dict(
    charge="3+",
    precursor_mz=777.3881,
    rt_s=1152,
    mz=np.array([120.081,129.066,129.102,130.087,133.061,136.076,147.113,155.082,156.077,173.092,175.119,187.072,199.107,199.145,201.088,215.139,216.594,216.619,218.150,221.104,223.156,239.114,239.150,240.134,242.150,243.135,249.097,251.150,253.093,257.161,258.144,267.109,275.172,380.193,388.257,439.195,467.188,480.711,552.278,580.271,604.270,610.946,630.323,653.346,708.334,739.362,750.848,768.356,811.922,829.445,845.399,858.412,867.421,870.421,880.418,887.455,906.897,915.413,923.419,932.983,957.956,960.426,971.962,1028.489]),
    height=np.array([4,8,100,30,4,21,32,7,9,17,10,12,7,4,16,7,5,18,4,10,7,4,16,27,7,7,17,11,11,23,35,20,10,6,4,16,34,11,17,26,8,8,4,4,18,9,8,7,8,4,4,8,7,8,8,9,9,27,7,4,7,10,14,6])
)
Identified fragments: 147.113 [y(1) +K], 275.172 [y(2) +Q], 388.257 [y(3) +L], 811.922 [y(13)^2], 201.088 [b(2) +AE], 467.188 [b(4) +EH], 580.271 [b(5) +L], 708.334 [b(6) +Q], 845.399 [b(7) +H], 960.426 [b(8) +D], 480.711 [b(8)^2], 915.413 [b(15)^2], 971.962 [b(16)^2 +I], 1028.489 [b(17)^2 +L], 129.102 [y(1)-18], 130.087 [y(1)-17], 257.161 [y(2)-18], 258.144 [y(2)-17], 867.421 [y(14)-17^2], 906.897 [b(15)-17^2], 173.092 [a(2)], 439.195 [a(4)], 552.278 [a(5)], 380.193 [internal EHL]
Best hit: AEEHLQHDLNQQDRDILQK
Estimated confidence: near certain, 99%
PTMs: none | Molecular formula: C97H156N32O35 | Monoisotopic mass: 2329.1411 Da | Intensity explained: 57% | Cleavages seen: 10 of 18 | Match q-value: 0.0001 | Protein match: Uncharacterized protein (AA0117_g10451, A0A177DF31) | Location: 20-38 | Observed mass: 2329.142 Da | Cleavage: one end was not made by the enzyme

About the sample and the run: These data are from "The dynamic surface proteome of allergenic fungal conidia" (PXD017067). Conditions of this sample: organism: Alternaria alternata; material: resting conidia. Proteins were subjected to digestion with trypsin. Acquisition instrument: Q Exactive.